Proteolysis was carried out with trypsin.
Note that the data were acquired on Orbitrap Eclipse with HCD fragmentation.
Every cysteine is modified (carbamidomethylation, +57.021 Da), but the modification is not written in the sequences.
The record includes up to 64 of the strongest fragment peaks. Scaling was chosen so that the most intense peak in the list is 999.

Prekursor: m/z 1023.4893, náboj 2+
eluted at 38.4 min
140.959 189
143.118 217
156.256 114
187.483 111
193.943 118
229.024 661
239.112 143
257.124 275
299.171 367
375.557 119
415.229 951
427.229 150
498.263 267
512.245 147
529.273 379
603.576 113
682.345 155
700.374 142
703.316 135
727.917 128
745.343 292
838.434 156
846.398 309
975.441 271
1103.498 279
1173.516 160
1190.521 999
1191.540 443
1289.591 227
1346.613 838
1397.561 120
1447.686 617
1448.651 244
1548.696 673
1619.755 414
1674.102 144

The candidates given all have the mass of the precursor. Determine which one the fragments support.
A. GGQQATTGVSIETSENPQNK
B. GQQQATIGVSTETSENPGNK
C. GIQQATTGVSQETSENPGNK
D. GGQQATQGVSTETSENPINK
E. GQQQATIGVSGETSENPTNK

Option C: GIQQATTGVSQETSENPGNK.

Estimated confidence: very strong
Interpreted peaks: 143.118 -> a2, 257.124 -> internal QQ, 299.171 -> b3, 415.229 -> y4, 427.229 -> b4, 498.263 -> b5, 512.245 -> y5-NH3, 529.273 -> y5, 682.345 -> b7-H2O, 700.374 -> b7, 745.343 -> y7, 838.434 -> b9-H2O, 846.398 -> y8, 975.441 -> y9, 1103.498 -> y10, 1173.516 -> y11-NH3, 1190.521 -> y11, 1289.591 -> y12, 1346.613 -> y13, 1447.686 -> y14, 1548.696 -> y15, 1619.755 -> y16